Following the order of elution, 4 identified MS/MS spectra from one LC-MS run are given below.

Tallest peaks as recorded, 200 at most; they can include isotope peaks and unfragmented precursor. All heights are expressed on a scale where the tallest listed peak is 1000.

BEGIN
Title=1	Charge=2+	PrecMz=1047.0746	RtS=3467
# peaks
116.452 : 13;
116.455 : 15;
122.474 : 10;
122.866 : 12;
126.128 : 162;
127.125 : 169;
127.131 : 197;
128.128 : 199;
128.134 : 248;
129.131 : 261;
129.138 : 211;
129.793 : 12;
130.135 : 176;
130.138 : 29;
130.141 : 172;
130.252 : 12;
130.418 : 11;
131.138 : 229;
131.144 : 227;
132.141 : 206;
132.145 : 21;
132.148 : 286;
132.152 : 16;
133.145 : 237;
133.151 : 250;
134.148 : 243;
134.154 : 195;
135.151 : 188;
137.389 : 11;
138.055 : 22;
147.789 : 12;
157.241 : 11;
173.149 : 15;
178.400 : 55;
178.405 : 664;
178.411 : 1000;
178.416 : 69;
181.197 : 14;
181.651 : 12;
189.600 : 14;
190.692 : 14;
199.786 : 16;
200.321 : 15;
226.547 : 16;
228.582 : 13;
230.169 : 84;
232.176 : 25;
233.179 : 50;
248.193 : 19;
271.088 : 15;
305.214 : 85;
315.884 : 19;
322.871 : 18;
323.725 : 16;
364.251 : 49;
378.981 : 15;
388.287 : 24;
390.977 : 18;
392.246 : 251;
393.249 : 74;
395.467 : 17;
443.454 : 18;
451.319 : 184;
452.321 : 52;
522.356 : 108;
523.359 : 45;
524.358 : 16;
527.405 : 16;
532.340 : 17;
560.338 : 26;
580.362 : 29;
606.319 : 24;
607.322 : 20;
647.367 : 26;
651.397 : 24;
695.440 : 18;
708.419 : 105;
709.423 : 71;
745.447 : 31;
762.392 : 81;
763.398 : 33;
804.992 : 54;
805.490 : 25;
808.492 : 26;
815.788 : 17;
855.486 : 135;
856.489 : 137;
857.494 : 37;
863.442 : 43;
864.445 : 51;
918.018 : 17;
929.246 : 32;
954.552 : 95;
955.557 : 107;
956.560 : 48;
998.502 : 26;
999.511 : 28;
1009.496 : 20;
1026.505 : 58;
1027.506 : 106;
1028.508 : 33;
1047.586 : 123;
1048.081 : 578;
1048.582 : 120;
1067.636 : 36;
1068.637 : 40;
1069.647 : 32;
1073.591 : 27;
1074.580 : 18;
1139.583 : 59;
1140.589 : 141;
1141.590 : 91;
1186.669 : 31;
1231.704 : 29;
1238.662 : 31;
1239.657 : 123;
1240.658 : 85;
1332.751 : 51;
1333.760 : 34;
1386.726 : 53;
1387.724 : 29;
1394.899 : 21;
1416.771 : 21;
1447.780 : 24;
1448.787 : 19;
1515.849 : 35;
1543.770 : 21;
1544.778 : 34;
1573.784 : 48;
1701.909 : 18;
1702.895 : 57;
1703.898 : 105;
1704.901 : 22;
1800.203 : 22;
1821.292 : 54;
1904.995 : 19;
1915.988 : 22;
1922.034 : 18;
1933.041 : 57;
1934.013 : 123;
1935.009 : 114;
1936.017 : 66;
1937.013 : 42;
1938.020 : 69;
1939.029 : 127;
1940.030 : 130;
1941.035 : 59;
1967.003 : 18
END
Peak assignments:
y1 451.32
y2 522.36
y3 651.40
y4 708.42
y5 855.49
y6 954.55
y7 1067.64
y13 1701.91
b1 392.25
b3 560.34
b4 647.37
b5 762.39
b6 863.44
b7 1026.51
b8 1139.58
b9 1238.66
a1 364.25
a3 532.34
a7 998.50
intact tag 305.21
reporter ion 126.13
reporter ion 127.13
reporter ion 127.13
reporter ion 128.13
reporter ion 128.13
reporter ion 129.13
reporter ion 129.14
reporter ion 130.14
reporter ion 130.14
reporter ion 130.14
reporter ion 131.14
reporter ion 131.14
reporter ion 132.14
reporter ion 132.15
reporter ion 132.15
reporter ion 132.15
reporter ion 133.15
reporter ion 133.15
reporter ion 134.15
reporter ion 134.15
reporter ion 135.15
b1+i 393.25
y1+i 452.32
y2+i 523.36
y2+2i 524.36
y4+i 709.42
b5+i 763.40
y5+i 856.49
y5+2i 857.49
y6+i 955.56
y6+2i 956.56
a7+i 999.51
y7+i 1068.64
y7+2i 1069.65
Interpretation: [TMTpro]-SPASDTYIVFGEAK[TMTpro] - near certain, 99%
Modifications: a TMTpro tag on the N-terminus and a TMTpro tag on K14
Elemental formula: C83[13C]14H151N17[15N]4O29
Calculated monoisotopic mass: 2092.1338 Da
Precursor error: +0.4 ppm
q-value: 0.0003
Residues the ladder does not order: P2-A3

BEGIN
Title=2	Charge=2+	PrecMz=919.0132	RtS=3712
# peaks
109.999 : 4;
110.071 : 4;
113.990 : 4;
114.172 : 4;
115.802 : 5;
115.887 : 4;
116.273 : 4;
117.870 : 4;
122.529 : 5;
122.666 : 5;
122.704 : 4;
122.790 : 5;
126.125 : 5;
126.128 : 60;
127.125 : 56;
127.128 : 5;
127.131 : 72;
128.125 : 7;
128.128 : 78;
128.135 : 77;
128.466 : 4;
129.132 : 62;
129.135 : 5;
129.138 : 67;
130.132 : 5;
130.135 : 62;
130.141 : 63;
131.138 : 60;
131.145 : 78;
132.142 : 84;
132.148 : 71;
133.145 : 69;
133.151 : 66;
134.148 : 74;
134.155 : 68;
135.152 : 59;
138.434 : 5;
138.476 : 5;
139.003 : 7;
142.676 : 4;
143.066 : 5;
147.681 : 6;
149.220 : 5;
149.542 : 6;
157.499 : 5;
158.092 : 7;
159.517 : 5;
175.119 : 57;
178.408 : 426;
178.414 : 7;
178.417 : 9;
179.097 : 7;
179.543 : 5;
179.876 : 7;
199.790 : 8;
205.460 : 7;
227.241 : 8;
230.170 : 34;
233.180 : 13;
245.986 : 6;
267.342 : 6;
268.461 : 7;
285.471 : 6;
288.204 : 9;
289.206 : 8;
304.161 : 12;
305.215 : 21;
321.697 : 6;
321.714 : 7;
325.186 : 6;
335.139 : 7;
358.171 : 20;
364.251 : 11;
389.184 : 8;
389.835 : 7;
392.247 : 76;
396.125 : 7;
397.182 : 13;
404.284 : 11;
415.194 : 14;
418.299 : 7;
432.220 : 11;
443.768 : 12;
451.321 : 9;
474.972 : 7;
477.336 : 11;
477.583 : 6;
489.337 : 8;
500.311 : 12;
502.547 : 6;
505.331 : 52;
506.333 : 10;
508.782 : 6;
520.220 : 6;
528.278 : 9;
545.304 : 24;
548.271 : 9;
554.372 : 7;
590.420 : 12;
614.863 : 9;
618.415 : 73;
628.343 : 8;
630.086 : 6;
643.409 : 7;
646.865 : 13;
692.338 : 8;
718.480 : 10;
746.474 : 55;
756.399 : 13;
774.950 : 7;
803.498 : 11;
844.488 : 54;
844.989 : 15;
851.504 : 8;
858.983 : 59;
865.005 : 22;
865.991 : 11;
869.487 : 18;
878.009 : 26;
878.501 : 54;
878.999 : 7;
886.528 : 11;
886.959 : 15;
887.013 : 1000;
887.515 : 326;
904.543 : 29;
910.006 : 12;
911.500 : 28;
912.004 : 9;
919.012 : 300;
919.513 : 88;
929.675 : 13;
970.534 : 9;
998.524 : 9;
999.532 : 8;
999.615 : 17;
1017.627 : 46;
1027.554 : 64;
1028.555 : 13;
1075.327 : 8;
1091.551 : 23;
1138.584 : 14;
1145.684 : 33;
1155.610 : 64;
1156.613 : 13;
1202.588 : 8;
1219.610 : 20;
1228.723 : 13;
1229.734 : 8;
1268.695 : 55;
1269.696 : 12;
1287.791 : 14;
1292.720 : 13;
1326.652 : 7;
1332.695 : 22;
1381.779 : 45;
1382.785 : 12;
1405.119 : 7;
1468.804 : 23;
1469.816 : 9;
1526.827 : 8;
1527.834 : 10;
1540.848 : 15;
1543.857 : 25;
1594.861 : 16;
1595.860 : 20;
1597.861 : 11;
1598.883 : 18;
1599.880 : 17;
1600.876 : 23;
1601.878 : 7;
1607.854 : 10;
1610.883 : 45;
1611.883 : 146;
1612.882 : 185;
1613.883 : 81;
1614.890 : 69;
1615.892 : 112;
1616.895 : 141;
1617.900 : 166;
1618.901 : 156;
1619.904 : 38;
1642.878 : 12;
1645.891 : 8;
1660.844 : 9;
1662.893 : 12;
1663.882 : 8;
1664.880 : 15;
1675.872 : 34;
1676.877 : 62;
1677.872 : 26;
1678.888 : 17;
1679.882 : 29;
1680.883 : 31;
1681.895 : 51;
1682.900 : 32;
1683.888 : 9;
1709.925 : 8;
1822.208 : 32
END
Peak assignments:
y1 175.12
y2 304.16
y3 432.22
y4 545.30
y5 692.34
y9 1091.55
y10 1219.61
y11 1332.70
b1 392.25
b2 505.33
b3 618.42
b4 746.47
b5 803.50
b6 904.54
b7 1017.63
b8 1145.68
b9 1292.72
b12 1662.89
y1-NH3 158.09
y3-NH3 415.19
y4-NH3 528.28
y5-CH4SO 628.34
y6-CH4SO 756.40
y7-CH4SO 869.49
y8-CH4SO 970.53
y9-CH4SO 1027.55
y10-CH4SO 1155.61
y10-NH3 1202.59
y11-CH4SO 1268.70
y12-CH4SO 1381.78
b6-H2O 886.53
b7-H2O 999.62
b9-CH4SO 1228.72
b12-NH3 1645.89
a1 364.25
a2 477.34
a3 590.42
a4 718.48
p-CH4SO^2 887.01
p-H2O^2 910.01
p^2 919.01
intact tag 305.22
reporter ion 126.13
reporter ion 126.13
reporter ion 127.13
reporter ion 127.13
reporter ion 127.13
reporter ion 128.13
reporter ion 128.13
reporter ion 128.14
reporter ion 129.13
reporter ion 129.14
reporter ion 129.14
reporter ion 130.13
reporter ion 130.14
reporter ion 130.14
reporter ion 131.14
reporter ion 131.15
reporter ion 132.14
reporter ion 132.15
reporter ion 133.15
reporter ion 133.15
reporter ion 134.15
reporter ion 134.16
reporter ion 135.15
b2+i 506.33
p-CH4SO^2+i 887.52
p^2+i 919.51
y9-CH4SO+i 1028.56
y10-CH4SO+i 1156.61
b9-CH4SO+i 1229.73
y11-CH4SO+i 1269.70
y12-CH4SO+i 1382.79
b12+i 1663.88
b12+2i 1664.88
Interpretation: [TMTpro]-SLLQGTIQM[Oxidation]IQER - near certain, 99%
Modifications: a TMTpro tag on the N-terminus and oxidation on M9
Elemental formula: C72[13C]7H138N20[15N]2O25S
Calculated monoisotopic mass: 1836.0100 Da
Precursor error: +1.0 ppm
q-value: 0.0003
Residues the ladder does not order: none

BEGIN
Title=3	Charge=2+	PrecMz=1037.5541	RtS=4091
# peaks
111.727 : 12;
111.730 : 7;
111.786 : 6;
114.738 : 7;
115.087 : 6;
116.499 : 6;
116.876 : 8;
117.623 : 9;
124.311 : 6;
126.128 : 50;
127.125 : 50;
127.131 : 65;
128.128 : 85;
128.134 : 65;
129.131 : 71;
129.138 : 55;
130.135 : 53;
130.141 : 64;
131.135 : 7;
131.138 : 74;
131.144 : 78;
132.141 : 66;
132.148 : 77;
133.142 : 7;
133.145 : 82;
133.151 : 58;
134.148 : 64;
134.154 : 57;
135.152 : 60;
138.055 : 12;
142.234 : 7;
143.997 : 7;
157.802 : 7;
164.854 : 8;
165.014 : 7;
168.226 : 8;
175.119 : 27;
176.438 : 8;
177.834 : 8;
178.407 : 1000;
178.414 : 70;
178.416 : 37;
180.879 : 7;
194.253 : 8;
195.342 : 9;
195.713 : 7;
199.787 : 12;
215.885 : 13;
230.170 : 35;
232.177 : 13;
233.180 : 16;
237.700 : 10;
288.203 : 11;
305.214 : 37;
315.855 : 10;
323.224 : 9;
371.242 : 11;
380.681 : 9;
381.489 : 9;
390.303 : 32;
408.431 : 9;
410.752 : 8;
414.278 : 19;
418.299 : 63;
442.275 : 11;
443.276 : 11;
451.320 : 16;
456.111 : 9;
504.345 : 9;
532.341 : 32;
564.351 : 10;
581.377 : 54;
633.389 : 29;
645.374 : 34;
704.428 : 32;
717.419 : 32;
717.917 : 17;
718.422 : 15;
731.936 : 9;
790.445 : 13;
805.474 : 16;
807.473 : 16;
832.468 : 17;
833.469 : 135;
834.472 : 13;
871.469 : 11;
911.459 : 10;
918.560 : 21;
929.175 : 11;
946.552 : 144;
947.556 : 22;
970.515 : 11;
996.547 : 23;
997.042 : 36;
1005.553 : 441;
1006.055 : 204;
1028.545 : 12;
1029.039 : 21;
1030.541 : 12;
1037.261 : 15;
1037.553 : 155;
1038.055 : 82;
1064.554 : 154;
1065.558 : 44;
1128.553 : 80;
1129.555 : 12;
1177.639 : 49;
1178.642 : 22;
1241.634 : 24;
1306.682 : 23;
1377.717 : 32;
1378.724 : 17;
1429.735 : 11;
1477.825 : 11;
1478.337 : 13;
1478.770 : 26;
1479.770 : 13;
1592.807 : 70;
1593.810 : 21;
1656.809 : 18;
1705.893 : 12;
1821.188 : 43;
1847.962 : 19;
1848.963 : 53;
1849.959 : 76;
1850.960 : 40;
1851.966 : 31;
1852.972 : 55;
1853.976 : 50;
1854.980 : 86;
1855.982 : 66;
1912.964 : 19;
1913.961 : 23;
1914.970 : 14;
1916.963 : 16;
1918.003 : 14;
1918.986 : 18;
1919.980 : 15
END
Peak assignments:
y1 175.12
y2 288.20
y5 645.37
y7 871.47
y9 1128.55
y10 1241.63
y14 1656.81
b1 418.30
b2 532.34
b3 633.39
b4 704.43
b5 833.47
b6 946.55
b10 1429.74
y3-CH4SO 371.24
y5-CH4SO 581.38
y7-CH4SO 807.47
y9-CH4SO 1064.55
y10-CH4SO 1177.64
y11-CH4SO 1306.68
y12-CH4SO 1377.72
y13-CH4SO 1478.77
y14-CH4SO 1592.81
a1 390.30
a2 504.35
a5 805.47
a6 918.56
p-CH4SO^2 1005.55
p-H2O^2 1028.55
p-NH3^2 1029.04
p^2 1037.55
intact tag 305.21
reporter ion 126.13
reporter ion 127.13
reporter ion 127.13
reporter ion 128.13
reporter ion 128.13
reporter ion 129.13
reporter ion 129.14
reporter ion 130.14
reporter ion 130.14
reporter ion 131.14
reporter ion 131.14
reporter ion 131.14
reporter ion 132.14
reporter ion 132.15
reporter ion 133.14
reporter ion 133.15
reporter ion 133.15
reporter ion 134.15
reporter ion 134.15
reporter ion 135.15
b5+i 834.47
b6+i 947.56
p-CH4SO^2+i 1006.06
p^2+i 1038.06
y9-CH4SO+i 1065.56
y9+i 1129.56
y10-CH4SO+i 1178.64
y12-CH4SO+i 1378.72
y13-CH4SO+i 1479.77
y14-CH4SO+i 1593.81
Interpretation: [TMTpro]-LNTAEIPC[Carbamidomethyl]PEPIM[Oxidation]LR - near certain, 99%
Modifications: a TMTpro tag on the N-terminus, carbamidomethylation on C8 and oxidation on M13
Elemental formula: C84[13C]7H153N21[15N]2O27S2
Calculated monoisotopic mass: 2073.0923 Da
Precursor error: +0.6 ppm
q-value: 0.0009
Residues the ladder does not order: P7-C8, P9-E10, P11-M13

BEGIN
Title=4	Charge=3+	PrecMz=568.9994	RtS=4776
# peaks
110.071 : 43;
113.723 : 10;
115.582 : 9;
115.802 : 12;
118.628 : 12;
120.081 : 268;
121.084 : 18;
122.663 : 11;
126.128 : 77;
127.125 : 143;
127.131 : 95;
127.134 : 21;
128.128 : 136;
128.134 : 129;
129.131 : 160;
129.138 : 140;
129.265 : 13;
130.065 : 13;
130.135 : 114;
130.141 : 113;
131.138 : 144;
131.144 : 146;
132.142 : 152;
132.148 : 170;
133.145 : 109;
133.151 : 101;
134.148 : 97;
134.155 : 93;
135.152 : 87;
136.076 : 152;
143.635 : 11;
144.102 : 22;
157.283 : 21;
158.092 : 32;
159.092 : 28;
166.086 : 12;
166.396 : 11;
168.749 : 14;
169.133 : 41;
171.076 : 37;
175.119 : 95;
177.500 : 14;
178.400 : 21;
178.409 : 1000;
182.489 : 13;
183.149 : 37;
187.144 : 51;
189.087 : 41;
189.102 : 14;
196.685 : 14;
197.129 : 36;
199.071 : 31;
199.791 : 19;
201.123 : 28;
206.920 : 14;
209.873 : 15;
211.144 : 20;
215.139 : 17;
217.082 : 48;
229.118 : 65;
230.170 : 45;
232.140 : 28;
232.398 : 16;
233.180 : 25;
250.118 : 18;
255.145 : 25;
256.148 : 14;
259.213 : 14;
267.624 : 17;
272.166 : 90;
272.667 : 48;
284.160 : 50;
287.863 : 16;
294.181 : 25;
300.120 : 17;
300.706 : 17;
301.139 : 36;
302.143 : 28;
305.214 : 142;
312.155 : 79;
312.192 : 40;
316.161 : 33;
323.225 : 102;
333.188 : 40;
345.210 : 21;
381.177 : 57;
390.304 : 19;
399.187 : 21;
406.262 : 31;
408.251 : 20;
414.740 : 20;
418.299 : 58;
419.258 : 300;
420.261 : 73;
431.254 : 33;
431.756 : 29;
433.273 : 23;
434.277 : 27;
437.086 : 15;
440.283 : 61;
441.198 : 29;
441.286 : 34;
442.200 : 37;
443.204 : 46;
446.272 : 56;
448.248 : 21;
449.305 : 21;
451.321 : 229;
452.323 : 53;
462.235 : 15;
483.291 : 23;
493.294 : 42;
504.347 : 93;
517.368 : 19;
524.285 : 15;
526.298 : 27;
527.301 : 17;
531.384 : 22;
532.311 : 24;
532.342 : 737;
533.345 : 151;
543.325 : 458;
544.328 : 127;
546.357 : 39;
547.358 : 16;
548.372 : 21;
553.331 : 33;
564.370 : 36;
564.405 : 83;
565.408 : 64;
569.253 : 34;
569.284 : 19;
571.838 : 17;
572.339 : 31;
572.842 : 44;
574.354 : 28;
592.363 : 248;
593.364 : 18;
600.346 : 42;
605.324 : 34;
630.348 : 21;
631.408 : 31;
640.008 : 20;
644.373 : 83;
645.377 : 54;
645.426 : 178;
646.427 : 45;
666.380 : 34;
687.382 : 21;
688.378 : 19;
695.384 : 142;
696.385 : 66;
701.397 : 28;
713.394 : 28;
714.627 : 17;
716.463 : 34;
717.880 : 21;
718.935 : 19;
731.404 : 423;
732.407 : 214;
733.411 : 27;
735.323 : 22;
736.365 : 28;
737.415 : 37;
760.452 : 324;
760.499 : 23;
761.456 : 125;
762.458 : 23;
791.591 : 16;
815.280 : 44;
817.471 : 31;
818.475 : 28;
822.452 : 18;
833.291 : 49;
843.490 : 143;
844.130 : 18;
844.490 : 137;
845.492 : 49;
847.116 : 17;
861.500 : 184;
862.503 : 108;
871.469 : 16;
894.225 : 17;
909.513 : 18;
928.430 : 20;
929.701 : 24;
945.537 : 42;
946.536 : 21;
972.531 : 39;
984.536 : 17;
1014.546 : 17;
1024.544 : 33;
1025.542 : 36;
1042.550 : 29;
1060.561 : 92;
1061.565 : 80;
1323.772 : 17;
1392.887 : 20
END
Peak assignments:
y1 175.12
y2 232.14
y3 333.19
y4 446.27
y5 543.33
y5^2 272.17
y6 644.37
y7 731.40
y9 945.54
y10 1060.56
b1 419.26
b2 532.34
b3 645.43
b4 760.45
b5 861.50
y1-NH3 158.09
y3-NH3 316.16
y5-NH3 526.30
y7-H2O 713.39
y10-H2O 1042.55
b5-H2O 843.49
a2 504.35
internal ST-H2O 171.08
internal PL-CO 183.15
internal TL-CO 187.14
internal ST 189.09
internal TL-H2O 197.13
internal DT-H2O 199.07
internal LS 201.12
internal PL 211.14
internal TL 215.14
internal DT 217.08
internal ID 229.12
internal TPL-H2O 294.18
internal TPL 312.19
intact tag 305.21
reporter ion 126.13
reporter ion 127.13
reporter ion 127.13
reporter ion 127.13
reporter ion 128.13
reporter ion 128.13
reporter ion 129.13
reporter ion 129.14
reporter ion 130.14
reporter ion 130.14
reporter ion 131.14
reporter ion 131.14
reporter ion 132.14
reporter ion 132.15
reporter ion 133.15
reporter ion 133.15
reporter ion 134.15
reporter ion 134.16
reporter ion 135.15
y5^2+i 272.67
b1+i 420.26
y5-NH3+i 527.30
b2+i 533.35
y5+i 544.33
y6+i 645.38
b3+i 646.43
y7+i 732.41
y7+2i 733.41
b4+i 761.46
b4+2i 762.46
b5-H2O+i 844.49
b5-H2O+2i 845.49
b5+i 862.50
y9+i 946.54
y10+i 1061.57
Interpretation: [TMTpro]-NLIDTLSTPLTGR - near certain, 99%
Modifications: a TMTpro tag on the N-terminus
Elemental formula: C68[13C]7H130N18[15N]2O24
Calculated monoisotopic mass: 1703.9742 Da
Precursor error: +1.2 ppm
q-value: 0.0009
Residues the ladder does not order: none

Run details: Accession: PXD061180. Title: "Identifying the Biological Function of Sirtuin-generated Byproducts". The sample was prepared from Homo sapiens. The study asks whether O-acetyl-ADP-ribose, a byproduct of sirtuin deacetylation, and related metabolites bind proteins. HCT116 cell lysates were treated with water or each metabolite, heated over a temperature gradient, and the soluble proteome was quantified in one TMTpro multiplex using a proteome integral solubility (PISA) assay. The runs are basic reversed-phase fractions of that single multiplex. Experimental condition: strain: HCT116; material: cell lysate; extract: soluble fraction after 48-58 °C heat gradient; multiplexed treatments: water control, O-acetyl-ADP-ribose, ADP-ribose, nicotinamide, NAD, AMP (1 mM each). The protein sample was treated with trypsin for digestion. Which instrument and fragmentation? Orbitrap Fusion Lumos and HCD.